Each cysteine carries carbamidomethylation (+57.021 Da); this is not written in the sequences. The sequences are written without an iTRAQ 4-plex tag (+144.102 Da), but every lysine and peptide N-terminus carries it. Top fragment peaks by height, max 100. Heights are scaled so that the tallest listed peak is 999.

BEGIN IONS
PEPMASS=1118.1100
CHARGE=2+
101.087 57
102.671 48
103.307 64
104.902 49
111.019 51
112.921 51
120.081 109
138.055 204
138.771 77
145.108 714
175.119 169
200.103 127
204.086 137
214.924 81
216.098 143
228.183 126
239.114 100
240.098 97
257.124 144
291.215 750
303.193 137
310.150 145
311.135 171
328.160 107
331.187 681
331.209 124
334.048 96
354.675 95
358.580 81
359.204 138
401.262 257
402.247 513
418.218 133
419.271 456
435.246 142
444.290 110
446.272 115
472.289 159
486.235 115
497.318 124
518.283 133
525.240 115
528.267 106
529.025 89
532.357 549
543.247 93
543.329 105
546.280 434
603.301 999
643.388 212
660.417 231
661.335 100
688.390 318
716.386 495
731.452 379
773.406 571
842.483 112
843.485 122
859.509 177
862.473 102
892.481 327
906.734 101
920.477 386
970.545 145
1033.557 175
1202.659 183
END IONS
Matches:
1. WSQGLGFLSQQQAQLQK | 99%
Modified residues: only the fixed ones; Calculated mass: 2234.2051 Da; Precursor error: +0.1 ppm; Explained intensity: 74%; Bonds covered: 14 of 16; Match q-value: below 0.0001; Protein match: LCN6 isoform beta (Lcn6, G8XSM1); Species: Mus musculus; Stretches of unproven order: S9-Q11
Ions assigned:
- 291.215: y(1)
- 419.271: y(2)
- 532.357: y(3)
- 660.417: y(4)
- 731.452: y(5)
- 859.509: y(6)
- 1202.659: y(9)
- 331.187: b(1)
- 418.218: b(2)
- 546.280: b(3)
- 603.301: b(4)
- 716.386: b(5)
- 773.406: b(6)
- 920.477: b(7)
- 1033.557: b(8)
- 401.262: y(2)-H2O
- 402.247: y(2)-NH3
- 643.388: y(4)-NH3
- 842.483: y(6)-NH3
- 970.545: y(7)-NH3
- 528.267: b(3)-H2O
- 303.193: a(1)
- 518.283: a(3)
- 688.390: a(5)
- 892.481: a(7)
- 200.103: int(QA)
- 216.098: int(SQ)
- 257.124: int(QQ)
- 328.160: int(QQA)
- 120.081: imm(F)
- 145.108: intact tag
- 843.485: y(6)-NH3 13C

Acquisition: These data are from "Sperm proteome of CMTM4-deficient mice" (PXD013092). Biological source: Mus musculus. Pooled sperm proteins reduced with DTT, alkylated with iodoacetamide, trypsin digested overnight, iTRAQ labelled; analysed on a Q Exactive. The digestion used trypsin. Tandem mass spectra were obtained on Q Exactive.